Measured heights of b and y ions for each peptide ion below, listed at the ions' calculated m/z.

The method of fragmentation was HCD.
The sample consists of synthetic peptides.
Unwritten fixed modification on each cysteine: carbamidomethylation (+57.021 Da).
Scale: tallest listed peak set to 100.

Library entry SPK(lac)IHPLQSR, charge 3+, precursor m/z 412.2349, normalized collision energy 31
175.119 100 y1
185.092 7 b2
195.608 1 y3^2
262.151 7 y2
300.677 58 y5^2
318.179 4 b5^2
366.706 4 b6^2
369.206 21 y6^2
385.208 17 b3
390.210 34 y3
425.748 3 y7^2
498.292 6 b4
503.294 20 y4
525.806 33 y8^2
574.333 33 y9^2
600.346 51 y5
635.351 7 b5
737.405 9 y6
850.489 3 y7
1050.605 1 y8

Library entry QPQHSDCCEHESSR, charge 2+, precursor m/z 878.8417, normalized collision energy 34
175.119 100 y1
226.119 8 b2
262.151 19 y2
349.183 43 y3

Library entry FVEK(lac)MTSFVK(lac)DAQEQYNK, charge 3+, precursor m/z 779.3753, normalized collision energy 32
147.113 6 y1
247.144 3 b2
261.156 7 y2
276.642 1 y4^2
354.175 1 b5^2
376.187 4 b3
424.219 9 y3
448.215 1 b7^2
552.278 5 y4
576.303 8 b4
647.817 10 y10^2
681.320 7 y5
707.343 2 b5
721.352 1 y11^2
764.374 1 b12^2
808.391 4 b6
809.379 9 y6
828.403 100 b13^2
880.416 11 y7
895.423 1 b7
995.443 17 y8
1042.491 53 b8
1095.025 1 y17^2
1141.560 3 b9
1195.559 12 y9
1294.627 30 y10
1441.696 1 y11
1528.728 1 y12

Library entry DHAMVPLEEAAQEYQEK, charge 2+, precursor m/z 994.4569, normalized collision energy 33
147.113 3 y1
253.093 56 b2
324.130 100 b3
404.214 3 y3
455.171 71 b4
554.239 34 b5
567.277 10 y4
612.773 2 y10^2
696.320 5 y5
824.378 5 y6
868.414 9 y15^2
895.416 8 y7
966.453 7 y8
1095.495 4 y9
1224.538 6 y10
1434.675 67 y12
1533.743 7 y13
1664.784 3 y14